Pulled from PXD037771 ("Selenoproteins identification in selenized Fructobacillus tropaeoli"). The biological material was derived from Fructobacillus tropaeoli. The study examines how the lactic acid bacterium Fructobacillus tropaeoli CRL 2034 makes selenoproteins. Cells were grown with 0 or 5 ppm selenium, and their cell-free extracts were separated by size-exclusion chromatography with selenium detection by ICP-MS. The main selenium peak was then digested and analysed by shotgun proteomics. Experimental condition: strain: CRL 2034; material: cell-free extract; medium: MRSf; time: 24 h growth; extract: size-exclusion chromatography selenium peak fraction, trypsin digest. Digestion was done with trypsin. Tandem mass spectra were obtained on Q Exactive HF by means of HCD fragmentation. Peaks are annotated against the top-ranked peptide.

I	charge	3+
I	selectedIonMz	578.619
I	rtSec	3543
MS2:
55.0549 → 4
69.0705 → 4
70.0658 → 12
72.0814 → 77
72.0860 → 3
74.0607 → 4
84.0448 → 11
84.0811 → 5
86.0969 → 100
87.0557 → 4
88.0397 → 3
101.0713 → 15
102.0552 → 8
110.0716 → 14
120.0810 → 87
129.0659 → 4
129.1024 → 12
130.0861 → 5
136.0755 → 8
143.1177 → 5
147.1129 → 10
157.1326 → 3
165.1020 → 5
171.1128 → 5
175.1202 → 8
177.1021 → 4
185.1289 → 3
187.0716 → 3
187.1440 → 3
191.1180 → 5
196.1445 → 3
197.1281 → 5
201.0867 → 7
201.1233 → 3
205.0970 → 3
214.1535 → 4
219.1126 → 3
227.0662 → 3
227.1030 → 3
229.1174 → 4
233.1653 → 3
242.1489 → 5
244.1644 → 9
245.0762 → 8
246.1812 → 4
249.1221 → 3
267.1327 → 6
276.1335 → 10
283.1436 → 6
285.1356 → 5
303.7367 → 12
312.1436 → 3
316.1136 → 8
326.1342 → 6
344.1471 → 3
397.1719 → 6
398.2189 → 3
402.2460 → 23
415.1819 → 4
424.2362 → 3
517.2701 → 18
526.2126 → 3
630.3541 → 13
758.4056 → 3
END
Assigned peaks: y1 (175.12), y4 (402.25), y5 (517.27), y6 (630.35), y7 (758.41), b2 (245.08), b3 (344.15), b4 (415.18), b2-H2O (227.07), b3-H2O (326.13), b4-H2O (397.17), b5-H2O (526.21), a1 (102.06), int VA-CO (143.12), int VA (171.11), int DA (187.07), int AE (201.09), int ID-CO (201.12), int QI-CO (214.15), int ID (229.12), int QI (242.15), int FQ (276.13), int AED (316.11), immonium V (72.08), immonium E-H2O (84.04), immonium L/I (86.10), immonium D (88.04), immonium Q (101.07), immonium F (120.08)
Best candidate: EDVAEDAVFQIDGGLR 99%
Modified residues: none; Formula: C74H116N20O28; Calculated mass: 1732.8268 Da; Bonds covered: 8 of 15; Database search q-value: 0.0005